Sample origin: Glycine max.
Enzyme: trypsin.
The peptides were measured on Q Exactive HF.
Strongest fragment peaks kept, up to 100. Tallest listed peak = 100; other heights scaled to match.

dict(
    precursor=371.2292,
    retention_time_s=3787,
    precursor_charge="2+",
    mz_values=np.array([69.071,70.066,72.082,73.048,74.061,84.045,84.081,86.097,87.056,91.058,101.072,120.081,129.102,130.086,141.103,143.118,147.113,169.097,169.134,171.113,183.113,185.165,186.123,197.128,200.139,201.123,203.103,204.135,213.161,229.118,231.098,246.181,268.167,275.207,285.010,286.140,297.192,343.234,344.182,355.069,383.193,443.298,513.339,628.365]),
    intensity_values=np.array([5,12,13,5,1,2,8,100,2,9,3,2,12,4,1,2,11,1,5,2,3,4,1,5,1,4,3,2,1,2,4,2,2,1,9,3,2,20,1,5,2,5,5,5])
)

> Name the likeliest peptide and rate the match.
IDGLPVK
Certainty: 99%
Other candidates: none

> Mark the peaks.
86.10: immonium L/I
343.23: y3
72.08: immonium V
70.07: immonium P
129.10: y1-H2O
147.11: y1
84.08: immonium K-NH3
197.13: int PV
169.13: int PV-CO
628.37: y6
513.34: y5
130.09: y1-NH3
201.12: a2
286.14: b3
171.11: int GL
229.12: b2
246.18: y2
143.12: int GL-CO
383.19: int DGLP
268.17: int GLP

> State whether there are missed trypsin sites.
No.

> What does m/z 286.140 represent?
At m/z 286.140 the ion is b3, which denotes the first 3 residues (IDG), charge 1+.

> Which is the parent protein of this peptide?
Malate dehydrogenase [NADP], chloroplastic (LOC100782567, A0A0R0HW29), residues 289 to 295; number of other genes with the same peptide: 2.

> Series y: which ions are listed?
y1, y2, y3, y5 and y6.